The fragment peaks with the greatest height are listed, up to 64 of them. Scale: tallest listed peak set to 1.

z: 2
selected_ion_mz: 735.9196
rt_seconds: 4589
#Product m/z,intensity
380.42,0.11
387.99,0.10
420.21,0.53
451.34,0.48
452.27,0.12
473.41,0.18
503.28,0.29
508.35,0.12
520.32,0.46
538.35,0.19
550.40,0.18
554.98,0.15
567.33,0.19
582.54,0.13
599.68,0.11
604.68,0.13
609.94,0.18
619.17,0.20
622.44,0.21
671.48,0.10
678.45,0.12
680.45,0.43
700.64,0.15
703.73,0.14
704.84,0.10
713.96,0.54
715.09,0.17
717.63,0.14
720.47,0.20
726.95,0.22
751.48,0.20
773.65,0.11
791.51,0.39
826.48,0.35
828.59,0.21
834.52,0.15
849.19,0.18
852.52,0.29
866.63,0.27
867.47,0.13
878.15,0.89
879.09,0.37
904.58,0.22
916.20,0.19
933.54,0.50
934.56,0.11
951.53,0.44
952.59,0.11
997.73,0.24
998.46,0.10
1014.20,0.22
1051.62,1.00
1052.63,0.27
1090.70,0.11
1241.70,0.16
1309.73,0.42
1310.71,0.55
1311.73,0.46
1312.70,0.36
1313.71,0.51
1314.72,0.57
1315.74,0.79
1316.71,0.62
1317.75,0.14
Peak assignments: 520.32: y4+; 720.47: y6+ +TV; 791.51: y7+ +A; 904.58: y8+ +L; 1051.62: y9+ +F; 420.21: b1+ +(tmtpro)-D; 567.33: b2+ +F; 680.45: b3+ +L; 751.48: b4+ +A; 852.52: b5+ +T; 951.53: b6+ +V; 503.28: y4-NH3+; 834.52: b5-H2O+; 933.54: b6-H2O+; 726.95: prec-H2O++; 934.56: b6-H2O+ isotope; 952.59: b6+ isotope; 1052.63: y9+ isotope
Peptide candidates:
- (tmtpro)-DFLATVPTFR [0.99]
Monoisotopic mass: 1469.8203 Da
Error: +3.0 ppm
Share of listed intensity explained: 33%
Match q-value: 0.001
Protein: Rhodopsin kinase GRK7 (GRK7, Q8WTQ7)
Residues: 72-81
Species: Homo sapiens
Precursor neutral mass: 1469.825 Da

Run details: The sample is from Homo sapiens. Sample conditions: material: retina (macular punch inferior to fovea); mixed in multiplex: post-mortem interval 12 h and 18 h, 7 donors; fraction: high pH fraction 30% acetonitrile. The sample was digested using trypsin. The instrument was Orbitrap Eclipse, and the fragmentation method was CID. Fragment m/z values are accurate only to about 0.5.